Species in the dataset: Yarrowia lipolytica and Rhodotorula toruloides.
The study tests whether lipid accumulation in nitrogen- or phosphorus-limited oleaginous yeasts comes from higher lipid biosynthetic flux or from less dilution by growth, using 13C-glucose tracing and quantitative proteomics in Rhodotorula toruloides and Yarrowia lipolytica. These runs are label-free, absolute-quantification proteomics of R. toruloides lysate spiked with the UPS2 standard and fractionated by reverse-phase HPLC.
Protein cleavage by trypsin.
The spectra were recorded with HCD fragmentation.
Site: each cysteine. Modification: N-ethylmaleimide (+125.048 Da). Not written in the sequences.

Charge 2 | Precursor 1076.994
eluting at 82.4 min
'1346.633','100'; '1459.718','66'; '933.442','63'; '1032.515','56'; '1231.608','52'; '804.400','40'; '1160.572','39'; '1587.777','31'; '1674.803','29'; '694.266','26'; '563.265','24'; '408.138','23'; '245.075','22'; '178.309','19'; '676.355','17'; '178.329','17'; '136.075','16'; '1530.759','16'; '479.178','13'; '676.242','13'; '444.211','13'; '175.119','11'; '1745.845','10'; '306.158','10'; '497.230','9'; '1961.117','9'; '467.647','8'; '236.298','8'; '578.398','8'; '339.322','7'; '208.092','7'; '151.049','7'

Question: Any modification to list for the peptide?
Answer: None.

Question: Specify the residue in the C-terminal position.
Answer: That is arginine (R).

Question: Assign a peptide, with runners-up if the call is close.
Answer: DEYASGALDAQVEGALQEMR
Assignment confidence: firm, 99%

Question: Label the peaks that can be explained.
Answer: 136.075 = imm. Y, 175.119 = y1, 245.075 = b2, 306.158 = y2, 408.138 = b3, 479.178 = b4, 563.265 = y4, 694.266 = b7, 804.400 = y7, 933.442 = y8, 1032.515 = y9, 1160.572 = y10, 1231.608 = y11, 1346.633 = y12, 1459.718 = y13, 1530.759 = y14, 1587.777 = y15, 1674.803 = y16, 1745.845 = y17

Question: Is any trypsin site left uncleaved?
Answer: Zero.

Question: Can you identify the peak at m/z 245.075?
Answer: Ion: b2. m/z: 245.075. Corresponds to the first 2 residues (DE), charge 1+.

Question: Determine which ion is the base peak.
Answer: The ion y12 accounts for m/z 1346.633: the last 12 residues (DAQVEGALQEMR), charge 1+.

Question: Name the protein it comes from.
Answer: BAR domain-containing protein (Rt10032_c07g3356, A0A511KG33, Rhodotorula toruloides), residues 468 to 487 (other genes whose proteins hold it: 3).